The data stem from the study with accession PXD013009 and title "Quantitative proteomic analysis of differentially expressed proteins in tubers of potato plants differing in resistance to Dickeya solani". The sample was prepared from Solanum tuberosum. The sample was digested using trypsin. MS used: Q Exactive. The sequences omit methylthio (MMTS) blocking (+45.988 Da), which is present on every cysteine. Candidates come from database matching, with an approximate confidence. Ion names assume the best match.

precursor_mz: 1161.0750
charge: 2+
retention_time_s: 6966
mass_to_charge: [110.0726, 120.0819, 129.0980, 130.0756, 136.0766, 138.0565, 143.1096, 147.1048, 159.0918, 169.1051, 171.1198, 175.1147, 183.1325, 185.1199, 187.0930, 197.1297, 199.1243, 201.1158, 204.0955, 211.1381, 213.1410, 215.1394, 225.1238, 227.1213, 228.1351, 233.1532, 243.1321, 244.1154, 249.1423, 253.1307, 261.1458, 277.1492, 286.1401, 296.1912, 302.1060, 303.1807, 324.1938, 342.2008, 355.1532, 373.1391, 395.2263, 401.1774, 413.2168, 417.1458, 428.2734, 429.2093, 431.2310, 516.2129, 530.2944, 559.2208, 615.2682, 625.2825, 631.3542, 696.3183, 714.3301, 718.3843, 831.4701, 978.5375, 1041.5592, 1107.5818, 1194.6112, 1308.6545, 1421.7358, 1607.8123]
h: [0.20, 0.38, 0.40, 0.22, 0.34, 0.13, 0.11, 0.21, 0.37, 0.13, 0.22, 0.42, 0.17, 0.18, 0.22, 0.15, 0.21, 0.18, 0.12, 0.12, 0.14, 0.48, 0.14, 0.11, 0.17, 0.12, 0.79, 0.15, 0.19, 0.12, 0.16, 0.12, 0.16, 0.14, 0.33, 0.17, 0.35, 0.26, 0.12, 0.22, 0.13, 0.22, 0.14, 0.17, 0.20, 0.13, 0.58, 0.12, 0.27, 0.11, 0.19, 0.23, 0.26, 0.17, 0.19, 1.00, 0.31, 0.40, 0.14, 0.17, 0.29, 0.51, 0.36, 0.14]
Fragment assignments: 120.0819 [immonium F] | 159.0918 [immonium W] | 215.1394 [a2] | 225.1238 [b2-H2O] | 228.1351 [LN internal] | 243.1321 [b2] | 286.1401 [VAD internal] | 303.1807 [y2] | 324.1938 [b3-H2O] | 342.2008 [b3] | 395.2263 [b4-H2O] | 431.2310 [y3] | 625.2825 [b6-H2O] | 631.3542 [y5] | 696.3183 [b7-H2O] | 714.3301 [b7] | 718.3843 [y6] | 831.4701 [y7] | 978.5375 [y8] | 1107.5818 [y9] | 1194.6112 [y10] | 1308.6545 [y11] | 1421.7358 [y12] | 1607.8123 [y13]
Peptide call: ELVADDAWLNSEFISTVQQR
Conf.: secure, 99%
PTMs: none; Molecular formula: C102H157N27O35; Error: +0.8 ppm; Share of listed intensity explained: 52%; Bonds covered: 13 of 19; From protein: Malate dehydrogenase (M1BFT7); Position in protein: 212-231; Species: Solanum tuberosum; Observed mass: 2320.135 Da